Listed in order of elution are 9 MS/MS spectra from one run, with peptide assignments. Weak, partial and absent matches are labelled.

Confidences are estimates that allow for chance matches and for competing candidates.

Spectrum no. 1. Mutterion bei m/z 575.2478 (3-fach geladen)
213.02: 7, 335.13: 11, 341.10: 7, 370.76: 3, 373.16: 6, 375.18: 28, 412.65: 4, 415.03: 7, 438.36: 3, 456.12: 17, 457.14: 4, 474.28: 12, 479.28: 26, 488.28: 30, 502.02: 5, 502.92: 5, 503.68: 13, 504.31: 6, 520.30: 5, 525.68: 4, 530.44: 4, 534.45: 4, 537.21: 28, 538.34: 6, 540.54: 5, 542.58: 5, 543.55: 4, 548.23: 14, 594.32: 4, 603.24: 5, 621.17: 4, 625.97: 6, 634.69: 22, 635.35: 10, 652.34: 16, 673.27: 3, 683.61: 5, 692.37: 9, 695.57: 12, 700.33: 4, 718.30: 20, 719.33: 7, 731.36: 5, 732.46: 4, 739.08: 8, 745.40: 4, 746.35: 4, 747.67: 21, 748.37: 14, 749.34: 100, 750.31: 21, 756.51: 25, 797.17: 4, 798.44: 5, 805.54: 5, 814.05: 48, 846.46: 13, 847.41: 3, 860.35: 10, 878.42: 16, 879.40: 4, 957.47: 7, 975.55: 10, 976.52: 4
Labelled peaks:
213.02 b2
335.13 y3
341.10 b3
375.18 y7++
456.12 b4
457.14 b4 iso1
479.28 b8-H2O++
488.28 b8++
503.68 y9++
520.30 y5-NH3
537.21 y5
538.34 y5 iso1
594.32 b10++
603.24 b5
634.69 y11++
652.34 y6
692.37 y12++
695.57 b12++
700.33 b6-H2O
718.30 b6
719.33 b6 iso1
749.34 y7
750.31 y7 iso1
756.51 y13++
814.05 y14++
846.46 b7
847.41 b7 iso1
860.35 y8-H2O
878.42 y8
879.40 y8 iso1
957.47 b8-H2O
975.55 b8
976.52 b8 iso1
Peptide: PDQDFDKEPDSDSTK
Assignment confidence: high, 99%
Competing matches: none found
Theoretical neutral mass: 1722.7221 Da; Error: -0.3 ppm

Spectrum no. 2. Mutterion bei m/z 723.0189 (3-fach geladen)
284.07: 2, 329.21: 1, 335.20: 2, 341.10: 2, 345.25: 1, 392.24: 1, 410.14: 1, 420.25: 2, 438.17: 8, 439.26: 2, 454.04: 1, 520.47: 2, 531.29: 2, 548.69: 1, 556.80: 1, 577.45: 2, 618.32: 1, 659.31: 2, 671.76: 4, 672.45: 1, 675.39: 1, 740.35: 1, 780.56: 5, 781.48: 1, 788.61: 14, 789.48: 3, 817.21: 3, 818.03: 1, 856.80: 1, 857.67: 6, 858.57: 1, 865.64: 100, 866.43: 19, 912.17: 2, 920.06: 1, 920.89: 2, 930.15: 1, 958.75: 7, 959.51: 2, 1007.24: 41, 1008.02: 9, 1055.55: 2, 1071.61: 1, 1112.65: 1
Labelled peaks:
438.17 b5
439.26 b5 iso1
520.47 y10++
531.29 y5
671.76 y21+++
780.56 y16++
788.61 y7
789.48 y7 iso1
865.64 y18++
958.75 y20++
1007.24 y21++
Peptide: GPPGEP[Oxidation]GPP[Oxidation]GPVGPPGEKGEP[Oxidation]GR
Assignment confidence: low, 55%
Competing matches: none found

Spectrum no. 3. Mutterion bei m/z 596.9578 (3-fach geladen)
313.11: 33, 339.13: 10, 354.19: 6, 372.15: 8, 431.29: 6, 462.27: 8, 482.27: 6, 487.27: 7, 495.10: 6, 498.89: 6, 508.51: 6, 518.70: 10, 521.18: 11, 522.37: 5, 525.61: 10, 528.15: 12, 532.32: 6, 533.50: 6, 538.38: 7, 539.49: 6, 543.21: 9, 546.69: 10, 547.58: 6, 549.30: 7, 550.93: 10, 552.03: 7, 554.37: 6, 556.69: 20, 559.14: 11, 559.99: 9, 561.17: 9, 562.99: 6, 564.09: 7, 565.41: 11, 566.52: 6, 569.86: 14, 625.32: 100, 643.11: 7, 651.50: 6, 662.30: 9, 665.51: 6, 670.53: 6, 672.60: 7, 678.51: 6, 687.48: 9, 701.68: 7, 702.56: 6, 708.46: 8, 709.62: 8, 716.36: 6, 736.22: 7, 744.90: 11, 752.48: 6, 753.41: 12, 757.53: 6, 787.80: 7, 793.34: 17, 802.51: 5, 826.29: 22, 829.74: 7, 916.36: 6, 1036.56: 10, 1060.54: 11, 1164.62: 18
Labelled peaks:
313.11 y7++
354.19 b5-H2O
372.15 b5
431.29 y5
462.27 b11++
482.27 y10++
487.27 b6
518.70 b12++
528.15 y6
546.69 y11++
625.32 y7
708.46 b16++
709.62 y15++
744.90 y16++
753.41 y8
826.29 b10
1036.56 b12
1164.62 b13
Peptide: SAAAADGGD[Dehydrated]QPLQPPGAAGR
Assignment confidence: very low, 25%
Competing matches: SAAAAD[Dehydrated]GGDQPLQPPGAAGR [very low, 10%]

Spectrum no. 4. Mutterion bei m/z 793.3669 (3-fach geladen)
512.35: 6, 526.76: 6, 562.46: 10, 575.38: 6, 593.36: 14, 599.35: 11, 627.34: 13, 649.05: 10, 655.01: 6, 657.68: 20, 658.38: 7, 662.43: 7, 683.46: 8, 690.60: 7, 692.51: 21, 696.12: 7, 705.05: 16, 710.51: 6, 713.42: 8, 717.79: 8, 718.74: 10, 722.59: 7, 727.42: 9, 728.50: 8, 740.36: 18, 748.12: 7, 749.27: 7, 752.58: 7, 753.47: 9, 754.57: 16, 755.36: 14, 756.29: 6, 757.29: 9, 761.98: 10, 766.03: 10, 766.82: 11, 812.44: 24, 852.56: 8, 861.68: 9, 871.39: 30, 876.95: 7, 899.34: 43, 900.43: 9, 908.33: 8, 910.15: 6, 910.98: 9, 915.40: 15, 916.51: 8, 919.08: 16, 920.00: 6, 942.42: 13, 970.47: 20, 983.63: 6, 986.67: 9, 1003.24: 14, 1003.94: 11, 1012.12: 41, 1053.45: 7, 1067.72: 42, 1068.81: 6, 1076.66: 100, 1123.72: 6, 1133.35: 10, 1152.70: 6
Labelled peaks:
512.35 y4
627.34 y5
657.68 y12++
705.05 b13++
740.36 b14++
755.36 y6
756.29 y6 iso1
757.29 y14++
812.44 y7
861.68 y16++
899.34 y8
900.43 y8 iso1
919.08 y17++
970.47 y9
983.63 y18++
1012.12 y19++
1067.72 y20-H2O++
1076.66 y20++
1133.35 y21++
1152.70 b11
Peptide: LLEGEDAHLSSQQASGQS[Formyl]YSSR
Assignment confidence: very low, 35%
Competing matches: LLEGEDAHLSSQQASGQSYS[Formyl]SR [very low, 25%]; LLEGEDAHLSSQQASGQSYSS[Formyl]R [very low, 25%]
From protein: Keratin, type I cytoskeletal 16 (KRT16, P08779); Location: 420-441

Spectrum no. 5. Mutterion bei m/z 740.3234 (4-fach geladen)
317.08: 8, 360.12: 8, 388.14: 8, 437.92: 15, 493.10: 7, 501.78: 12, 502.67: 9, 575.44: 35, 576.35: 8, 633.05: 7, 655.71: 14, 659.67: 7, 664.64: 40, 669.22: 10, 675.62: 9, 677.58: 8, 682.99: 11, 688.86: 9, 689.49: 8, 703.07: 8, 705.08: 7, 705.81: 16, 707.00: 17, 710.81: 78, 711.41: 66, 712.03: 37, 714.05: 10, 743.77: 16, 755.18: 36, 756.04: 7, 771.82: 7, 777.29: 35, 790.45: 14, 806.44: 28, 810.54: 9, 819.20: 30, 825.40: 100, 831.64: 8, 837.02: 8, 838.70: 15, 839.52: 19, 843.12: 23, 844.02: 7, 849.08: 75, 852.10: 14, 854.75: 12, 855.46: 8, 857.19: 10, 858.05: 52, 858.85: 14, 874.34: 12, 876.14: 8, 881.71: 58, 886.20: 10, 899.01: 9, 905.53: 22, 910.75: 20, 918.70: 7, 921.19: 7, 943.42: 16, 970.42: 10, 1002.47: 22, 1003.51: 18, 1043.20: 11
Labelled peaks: no ion series assigned
Peptide: not identified

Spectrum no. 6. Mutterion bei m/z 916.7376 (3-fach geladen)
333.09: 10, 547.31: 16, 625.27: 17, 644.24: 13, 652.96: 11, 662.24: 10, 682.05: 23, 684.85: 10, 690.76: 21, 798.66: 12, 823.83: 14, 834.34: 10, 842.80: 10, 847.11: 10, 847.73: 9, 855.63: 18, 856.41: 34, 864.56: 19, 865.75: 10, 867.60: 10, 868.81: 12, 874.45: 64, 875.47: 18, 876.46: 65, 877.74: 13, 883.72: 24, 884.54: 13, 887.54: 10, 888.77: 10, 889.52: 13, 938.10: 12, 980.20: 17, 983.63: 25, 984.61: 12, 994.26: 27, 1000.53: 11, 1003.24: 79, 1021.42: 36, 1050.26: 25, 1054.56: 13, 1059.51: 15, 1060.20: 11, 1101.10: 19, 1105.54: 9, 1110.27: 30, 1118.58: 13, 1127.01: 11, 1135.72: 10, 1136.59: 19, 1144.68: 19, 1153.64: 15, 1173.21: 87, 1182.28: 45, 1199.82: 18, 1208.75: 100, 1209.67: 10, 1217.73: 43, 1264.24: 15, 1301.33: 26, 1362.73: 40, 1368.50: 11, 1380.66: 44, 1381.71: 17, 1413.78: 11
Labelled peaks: no ion series assigned
Peptide: no reliable match

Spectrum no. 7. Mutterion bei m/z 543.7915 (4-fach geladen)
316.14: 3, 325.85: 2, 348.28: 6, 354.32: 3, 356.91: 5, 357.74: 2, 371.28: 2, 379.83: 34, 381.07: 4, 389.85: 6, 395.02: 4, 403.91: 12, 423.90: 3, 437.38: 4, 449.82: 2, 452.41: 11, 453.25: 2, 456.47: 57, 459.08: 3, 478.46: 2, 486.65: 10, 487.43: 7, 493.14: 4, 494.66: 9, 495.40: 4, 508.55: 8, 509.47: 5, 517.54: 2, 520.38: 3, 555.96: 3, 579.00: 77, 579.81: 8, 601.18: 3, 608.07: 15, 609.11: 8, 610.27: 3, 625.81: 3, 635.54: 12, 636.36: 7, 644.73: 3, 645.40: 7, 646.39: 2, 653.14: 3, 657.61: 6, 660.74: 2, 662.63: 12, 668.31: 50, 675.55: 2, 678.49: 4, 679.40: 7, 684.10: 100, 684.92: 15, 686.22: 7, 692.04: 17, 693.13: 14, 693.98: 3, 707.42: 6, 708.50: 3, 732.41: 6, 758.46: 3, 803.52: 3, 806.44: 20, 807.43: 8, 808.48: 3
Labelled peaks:
379.83 y6++
403.91 b8++
452.41 b9++
456.47 y12+++
486.65 y8++
579.00 y10++
635.54 y11++
668.31 y18+++
678.49 b7
684.10 y12++
692.04 y19+++
758.46 y6
806.44 b8
807.43 b8 iso1
Peptide: VAAGHELQPLAIVDQRPSS[Formyl]R
Assignment confidence: low, 45%
Competing matches: VAAGHELQPLAIVDQRPS[Formyl]SR [low, 45%]

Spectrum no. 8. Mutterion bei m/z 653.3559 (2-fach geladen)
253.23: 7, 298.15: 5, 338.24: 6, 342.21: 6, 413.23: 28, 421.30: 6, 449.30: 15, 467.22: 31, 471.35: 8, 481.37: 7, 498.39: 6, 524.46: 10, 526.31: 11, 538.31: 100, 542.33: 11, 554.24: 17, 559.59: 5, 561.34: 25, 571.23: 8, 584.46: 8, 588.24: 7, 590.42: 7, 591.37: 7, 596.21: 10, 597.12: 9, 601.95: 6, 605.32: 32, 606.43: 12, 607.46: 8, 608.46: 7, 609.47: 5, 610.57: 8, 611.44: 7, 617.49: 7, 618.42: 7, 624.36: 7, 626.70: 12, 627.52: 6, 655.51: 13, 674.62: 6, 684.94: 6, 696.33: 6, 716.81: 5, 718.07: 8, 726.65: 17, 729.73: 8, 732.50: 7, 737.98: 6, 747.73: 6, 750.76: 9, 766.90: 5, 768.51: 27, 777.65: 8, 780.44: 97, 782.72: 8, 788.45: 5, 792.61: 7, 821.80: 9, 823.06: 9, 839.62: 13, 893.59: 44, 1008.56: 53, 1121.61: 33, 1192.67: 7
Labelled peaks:
298.15 b3
338.24 y2
413.23 b4
449.30 y3-H2O
467.22 y3
498.39 a5
526.31 b5
538.31 y4
561.34 y9++
655.51 b6
768.51 b7
780.44 y6
839.62 b8
893.59 y7
1008.56 y8
1121.61 y9
1192.67 y10
Peptide: LALDLEIAT[Formyl]YR
Assignment confidence: medium, 75%
Competing matches: LALDIEIAT[Formyl]YR [very low, 15%]

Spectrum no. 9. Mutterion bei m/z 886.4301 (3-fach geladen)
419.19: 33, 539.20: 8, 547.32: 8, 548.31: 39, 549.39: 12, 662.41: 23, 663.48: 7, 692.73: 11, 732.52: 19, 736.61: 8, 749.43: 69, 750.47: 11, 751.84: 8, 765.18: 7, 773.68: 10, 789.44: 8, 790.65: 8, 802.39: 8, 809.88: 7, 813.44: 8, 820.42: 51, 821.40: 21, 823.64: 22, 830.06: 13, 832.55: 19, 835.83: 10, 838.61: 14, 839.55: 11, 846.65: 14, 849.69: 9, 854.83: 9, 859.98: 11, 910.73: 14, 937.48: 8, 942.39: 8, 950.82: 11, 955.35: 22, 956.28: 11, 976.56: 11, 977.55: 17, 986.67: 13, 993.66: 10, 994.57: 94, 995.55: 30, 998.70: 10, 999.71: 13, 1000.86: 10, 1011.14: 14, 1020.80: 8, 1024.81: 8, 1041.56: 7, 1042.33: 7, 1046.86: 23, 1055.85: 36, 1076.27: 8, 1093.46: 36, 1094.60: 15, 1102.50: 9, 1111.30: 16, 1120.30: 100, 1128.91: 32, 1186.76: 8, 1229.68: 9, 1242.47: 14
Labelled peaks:
419.19 y3
547.32 y9++
548.31 y4
549.39 y4 iso1
662.41 y5
663.48 y5 iso1
749.43 y6
750.47 y6 iso1
802.39 y7-H2O
820.42 y7
821.40 y7 iso1
823.64 b15-H2O++
830.06 y14++
832.55 b15++
910.73 b16-H2O++
955.35 b17++
976.56 y8-H2O
977.55 y8-NH3
994.57 y8
995.55 y8 iso1
998.70 b18++ or y17-H2O++
999.71 b9
1000.86 b9 iso1
1055.85 b19++
1093.46 y9
1094.60 y9 iso1
1111.30 b20-H2O++
1120.30 b20++
1242.47 b22++
Peptide: KVTSLDELLEGESYVC[Propionamide]ASNEPFR
Assignment confidence: medium, 75%
Competing matches: none found

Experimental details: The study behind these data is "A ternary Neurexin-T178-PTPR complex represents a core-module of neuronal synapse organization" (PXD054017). Species listed for the study: Mus musculus and Rattus norvegicus. Recorded for this sample: material: brain membrane fraction; treatment: affinity purification with anti-XKR6; method: Orbitrap Elite, CID top10. Protein cleavage by trypsin. Fragment m/z values are accurate only to about 0.5.